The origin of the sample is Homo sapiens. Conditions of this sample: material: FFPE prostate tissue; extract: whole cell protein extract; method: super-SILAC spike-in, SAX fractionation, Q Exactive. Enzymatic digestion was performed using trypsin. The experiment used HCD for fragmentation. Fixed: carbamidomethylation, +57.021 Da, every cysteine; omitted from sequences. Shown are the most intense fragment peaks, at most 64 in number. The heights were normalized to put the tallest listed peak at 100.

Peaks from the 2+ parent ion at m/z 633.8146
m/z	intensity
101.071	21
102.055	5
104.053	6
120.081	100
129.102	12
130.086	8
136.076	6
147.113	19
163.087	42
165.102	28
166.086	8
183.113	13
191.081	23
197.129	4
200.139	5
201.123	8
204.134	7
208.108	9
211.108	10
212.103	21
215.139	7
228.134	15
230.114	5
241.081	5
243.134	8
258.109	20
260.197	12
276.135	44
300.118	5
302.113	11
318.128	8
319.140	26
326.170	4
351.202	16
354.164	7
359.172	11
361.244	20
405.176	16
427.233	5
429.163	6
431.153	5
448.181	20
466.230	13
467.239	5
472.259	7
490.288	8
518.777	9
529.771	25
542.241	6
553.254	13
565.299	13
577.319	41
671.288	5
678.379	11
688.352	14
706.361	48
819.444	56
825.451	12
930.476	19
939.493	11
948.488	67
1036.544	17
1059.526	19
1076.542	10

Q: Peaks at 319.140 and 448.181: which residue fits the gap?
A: Spacing 129.041 -> glutamate (E), residue mass 129.043.

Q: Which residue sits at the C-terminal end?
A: Lysine, i.e. K.

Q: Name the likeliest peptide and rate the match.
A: (+43.01)-FQELESETLK [confident]

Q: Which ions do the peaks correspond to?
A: 120.08 is immonium F; 948.49 is y8; 819.44 is y7; 706.36 is y6; 163.09 is a1; 577.32 is y5; 319.14 is b2; 529.77 is y9-H2O++; 191.08 is b1; 101.07 is immonium Q; 448.18 is b3; 258.11 is QE internal; 361.24 is y3; 147.11 is y1; 1059.53 is y9-NH3; 930.48 is y8-H2O; 688.35 is y6-H2O; 466.23 is y8-NH3++; 129.10 is y1-H2O; 260.20 is y2; 302.11 is b2-NH3; 1076.54 is y9; 490.29 is y4; 243.13 is EL internal; 130.09 is y1-NH3; 318.13 is SET internal; 215.14 is TL internal; 300.12 is SET-H2O internal; 431.15 is b3-NH3; 230.11 is QE-CO internal; 102.06 is immonium E; 197.13 is TL-H2O internal

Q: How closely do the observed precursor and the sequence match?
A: The calculated m/z comes out at 633.8143, for an error of +0.6 ppm.